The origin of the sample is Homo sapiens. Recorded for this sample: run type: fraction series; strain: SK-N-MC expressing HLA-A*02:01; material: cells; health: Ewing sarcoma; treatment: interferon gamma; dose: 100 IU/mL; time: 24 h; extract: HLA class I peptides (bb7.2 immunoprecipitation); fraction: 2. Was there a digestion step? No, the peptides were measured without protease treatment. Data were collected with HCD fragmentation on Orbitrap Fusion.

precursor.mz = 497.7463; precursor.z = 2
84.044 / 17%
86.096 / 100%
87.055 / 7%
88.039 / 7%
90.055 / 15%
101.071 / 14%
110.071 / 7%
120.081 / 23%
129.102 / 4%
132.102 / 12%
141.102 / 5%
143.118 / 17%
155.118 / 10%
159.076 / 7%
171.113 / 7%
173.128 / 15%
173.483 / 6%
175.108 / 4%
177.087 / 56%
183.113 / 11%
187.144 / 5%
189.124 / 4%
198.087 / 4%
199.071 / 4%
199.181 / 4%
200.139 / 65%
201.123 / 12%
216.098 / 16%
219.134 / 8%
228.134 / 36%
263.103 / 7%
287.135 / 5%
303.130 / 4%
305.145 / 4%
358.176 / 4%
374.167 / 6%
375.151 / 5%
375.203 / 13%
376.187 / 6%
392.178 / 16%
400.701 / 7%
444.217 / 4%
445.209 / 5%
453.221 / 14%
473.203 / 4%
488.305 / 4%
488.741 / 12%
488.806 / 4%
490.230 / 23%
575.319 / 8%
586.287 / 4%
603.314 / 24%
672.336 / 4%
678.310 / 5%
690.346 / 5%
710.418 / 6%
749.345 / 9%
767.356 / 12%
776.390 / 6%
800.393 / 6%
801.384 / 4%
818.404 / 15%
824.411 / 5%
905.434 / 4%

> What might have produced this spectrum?
NLFDISQSA
Conf.: 99%

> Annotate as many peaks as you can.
{"immonium Q-NH3": 84.04, "immonium L/I": 86.10, "a1": 87.06, "immonium D": 88.04, "y1": 90.06, "immonium Q": 101.07, "immonium F": 120.08, "y2-H2O": 159.08, "int(IS-CO)": 173.13, "y2": 177.09, "int(IS-H2O)": 183.11, "int(SQ-H2O)": 198.09, "a2": 200.14, "int(IS)": 201.12, "int(SQ)": 216.10, "b2": 228.13, "int(FD)": 263.10, "y3-H2O": 287.14, "int(SQS)": 303.13, "y3": 305.15, "b3-NH3": 358.18, "y4-H2O": 374.17, "y4-NH3": 375.15, "b3": 375.20, "int(LFD)": 376.19, "y4": 392.18, "b4-NH3": 473.20, "p-H2O²⁺": 488.74, "b4": 490.23, "a5": 575.32, "b5-NH3": 586.29, "b5": 603.31, "b6-H2O": 672.34, "b6": 690.35, "y7-H2O": 749.35, "y7": 767.36, "b7-H2O": 800.39, "b7-NH3": 801.38, "b7": 818.40, "b8": 905.43}

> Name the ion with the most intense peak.
Peak m/z 86.096 -> immonium L/I: the immonium ion of leucine or isoleucine.

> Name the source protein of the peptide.
Origin recognition complex subunit 4 (ORC4, O43929), residues 175 to 183.